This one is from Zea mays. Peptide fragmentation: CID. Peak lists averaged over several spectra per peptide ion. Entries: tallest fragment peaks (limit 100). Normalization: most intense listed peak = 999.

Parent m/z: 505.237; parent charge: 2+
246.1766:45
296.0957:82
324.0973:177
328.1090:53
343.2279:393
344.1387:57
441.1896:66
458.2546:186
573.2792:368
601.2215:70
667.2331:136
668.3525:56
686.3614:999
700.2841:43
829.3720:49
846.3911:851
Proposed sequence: YC(cam)IDDPVK (confidence 0.99)
PTMs: carbamidomethylation on C2; Elemental formula: C44H68N10O15S; Theoretical neutral mass: 1008.4586 Da; Intensity explained: 95%; Cleavages seen: 6 of 7; Residues the ladder does not order: V7-K8
Peak identities: [(246.1766, "y_2"), (343.2279, "y_3"), (458.2546, "y_4"), (573.2792, "y_5"), (686.3614, "y_6"), (846.3911, "y_7"), (324.0973, "b_2"), (667.2331, "b_5"), (668.3525, "y_6-18"), (829.3720, "y_7-17"), (328.1090, "int DDP"), (344.1387, "int IDD"), (441.1896, "int IDDP")]